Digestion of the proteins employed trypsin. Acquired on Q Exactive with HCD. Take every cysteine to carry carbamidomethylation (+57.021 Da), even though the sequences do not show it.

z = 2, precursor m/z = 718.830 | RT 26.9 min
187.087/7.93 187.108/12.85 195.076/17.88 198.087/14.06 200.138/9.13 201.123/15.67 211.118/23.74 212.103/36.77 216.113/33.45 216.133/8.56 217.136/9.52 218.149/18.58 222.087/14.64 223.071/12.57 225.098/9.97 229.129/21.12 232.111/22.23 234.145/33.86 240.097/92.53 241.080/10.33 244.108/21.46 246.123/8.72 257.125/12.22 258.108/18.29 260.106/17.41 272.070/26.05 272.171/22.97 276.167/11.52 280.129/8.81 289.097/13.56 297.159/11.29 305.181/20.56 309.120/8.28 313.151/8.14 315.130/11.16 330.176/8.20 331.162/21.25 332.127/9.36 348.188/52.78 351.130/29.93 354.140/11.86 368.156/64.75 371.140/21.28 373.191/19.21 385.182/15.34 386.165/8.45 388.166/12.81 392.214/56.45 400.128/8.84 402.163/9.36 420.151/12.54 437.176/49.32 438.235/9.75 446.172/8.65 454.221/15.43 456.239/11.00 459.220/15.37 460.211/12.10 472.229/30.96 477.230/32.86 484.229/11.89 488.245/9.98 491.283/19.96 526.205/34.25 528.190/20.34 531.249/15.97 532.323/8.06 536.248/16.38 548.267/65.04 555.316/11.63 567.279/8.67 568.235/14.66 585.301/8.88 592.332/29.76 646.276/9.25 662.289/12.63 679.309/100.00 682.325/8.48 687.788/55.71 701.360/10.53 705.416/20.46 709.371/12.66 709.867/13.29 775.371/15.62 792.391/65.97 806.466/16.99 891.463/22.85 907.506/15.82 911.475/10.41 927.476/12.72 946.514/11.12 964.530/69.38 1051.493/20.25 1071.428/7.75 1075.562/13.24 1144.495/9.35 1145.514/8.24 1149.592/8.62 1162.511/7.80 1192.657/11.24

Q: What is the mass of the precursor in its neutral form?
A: That works out to 1435.645 Da: (m/z − 1.00728) × 2.

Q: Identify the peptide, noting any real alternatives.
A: {"EQQCVIMAENSK": "99%"}

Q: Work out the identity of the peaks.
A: y6 = 679.31; b2-H2O = 240.10; y7 = 792.39; y5 = 548.27; b3-H2O = 368.16; y3 = 348.19; y2 = 234.15; y4 = 477.23; y8 = 891.46; y3-NH3 = 331.16; b4-H2O = 528.19; y9 = 1051.49; internal CVI = 373.19; b2 = 258.11; y7-NH3 = 775.37; y4-H2O = 459.22; internal QCV = 388.17; y6-NH3 = 662.29; internal AEN = 315.13; b2-NH3 = 241.08; internal MAE = 332.13; internal AENS = 402.16; internal MAEN = 446.17; y2-H2O = 216.13; b3 = 386.17; y3-H2O = 330.18; y10-NH3 = 1162.51